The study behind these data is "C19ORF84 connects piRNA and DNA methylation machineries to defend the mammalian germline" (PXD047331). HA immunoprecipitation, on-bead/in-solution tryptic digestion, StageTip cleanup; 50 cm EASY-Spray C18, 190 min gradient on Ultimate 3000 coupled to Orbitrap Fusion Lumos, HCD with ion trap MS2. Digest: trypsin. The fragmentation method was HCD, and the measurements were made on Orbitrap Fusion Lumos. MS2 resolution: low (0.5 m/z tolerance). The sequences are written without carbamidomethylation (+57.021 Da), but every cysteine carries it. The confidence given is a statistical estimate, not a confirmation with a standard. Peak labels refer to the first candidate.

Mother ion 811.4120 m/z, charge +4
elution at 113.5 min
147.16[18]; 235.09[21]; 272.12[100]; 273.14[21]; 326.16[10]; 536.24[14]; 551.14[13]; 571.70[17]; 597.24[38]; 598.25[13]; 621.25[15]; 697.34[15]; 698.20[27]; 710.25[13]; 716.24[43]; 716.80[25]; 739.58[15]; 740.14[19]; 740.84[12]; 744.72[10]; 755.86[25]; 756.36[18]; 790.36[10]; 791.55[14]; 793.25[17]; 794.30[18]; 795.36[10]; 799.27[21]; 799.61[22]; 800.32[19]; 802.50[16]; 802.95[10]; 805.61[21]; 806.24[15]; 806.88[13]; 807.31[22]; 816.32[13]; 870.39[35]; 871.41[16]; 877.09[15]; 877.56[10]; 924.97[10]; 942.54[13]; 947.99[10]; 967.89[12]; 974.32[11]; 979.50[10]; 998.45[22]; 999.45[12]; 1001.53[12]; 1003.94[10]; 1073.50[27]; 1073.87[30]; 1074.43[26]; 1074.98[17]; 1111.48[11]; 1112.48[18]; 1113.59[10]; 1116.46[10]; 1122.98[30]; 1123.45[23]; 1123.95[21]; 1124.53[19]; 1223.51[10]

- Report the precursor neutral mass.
  It comes to 3241.619 Da, via (m/z − 1.00728) × 4.

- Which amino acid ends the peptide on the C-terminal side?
  The residue is arginine (R).

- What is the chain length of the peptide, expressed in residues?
  Number of residues: 29.

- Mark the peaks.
  272.12  y2 +PR
597.24  y5 +PLD
698.20  y6 +T
799.27  y7 +T
870.39  y8 +A
998.45  y9 +Q
1001.53  y17 2+
235.09  b2 +PH
536.24  b10 2+
571.70  b11 2+ +A
621.25  b12 2+ +V
755.86  b14 2+ +LR
942.54  b17 2+ +PLY
1073.50  b19 2+ +M[Oxidation]D
716.24  b19 3+
1122.98  b20 2+ +V
1223.51  b12-H2O
806.88  prec-H2O 4+
598.25  y5 M+1
999.45  y9 M+1

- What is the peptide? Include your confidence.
  PHSPVHSEAEAVLRPLYM[Oxidation]DVQATTPLDPR (95%)

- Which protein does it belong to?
  Cysteine desulfurase (Nfs1, Q9Z1J3), residues 46 to 74.

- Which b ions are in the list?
  b2, b10, b11, b12, b14, b17, b19 and b20.

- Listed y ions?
  y2, y5, y6, y7, y8, y9 and y17.

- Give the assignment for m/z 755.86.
  Ion: b14 2+. m/z: 755.86. Corresponds to the first 14 residues (PHSPVHSEAEAVLR), charge 2+.